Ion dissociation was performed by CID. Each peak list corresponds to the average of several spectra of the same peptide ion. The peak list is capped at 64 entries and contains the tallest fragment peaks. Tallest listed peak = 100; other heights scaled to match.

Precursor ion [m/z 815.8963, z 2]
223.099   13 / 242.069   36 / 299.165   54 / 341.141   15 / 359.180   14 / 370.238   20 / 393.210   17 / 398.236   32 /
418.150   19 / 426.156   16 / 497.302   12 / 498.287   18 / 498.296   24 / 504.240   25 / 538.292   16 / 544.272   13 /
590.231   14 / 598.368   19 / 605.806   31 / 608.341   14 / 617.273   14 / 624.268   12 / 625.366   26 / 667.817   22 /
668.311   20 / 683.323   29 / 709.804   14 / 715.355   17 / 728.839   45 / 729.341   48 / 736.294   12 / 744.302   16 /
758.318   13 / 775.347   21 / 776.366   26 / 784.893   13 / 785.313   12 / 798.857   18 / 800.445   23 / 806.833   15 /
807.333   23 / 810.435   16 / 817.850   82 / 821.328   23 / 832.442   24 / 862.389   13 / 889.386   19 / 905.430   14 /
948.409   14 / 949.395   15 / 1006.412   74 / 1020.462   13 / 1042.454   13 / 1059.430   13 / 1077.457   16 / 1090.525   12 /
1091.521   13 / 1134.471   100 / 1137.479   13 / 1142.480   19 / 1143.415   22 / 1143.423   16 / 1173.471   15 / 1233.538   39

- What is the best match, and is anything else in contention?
  ANLVVGAGGAEGMAEER
Confidence: 99%

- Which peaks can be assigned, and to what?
  m/z 504.240: y4
m/z 821.328: y7
m/z 949.395: y9
m/z 1006.412: y10
m/z 1077.457: y11
m/z 1134.471: y12
m/z 1233.538: y13
m/z 617.273: y13^2
m/z 299.165: b3
m/z 398.236: b4
m/z 497.302: b5
m/z 625.366: b7
m/z 810.435: b10
m/z 1059.430: y11-H2O
m/z 608.341: b7-NH3
m/z 370.238: a4

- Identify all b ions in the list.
  b3, b4, b5, b7 and b10.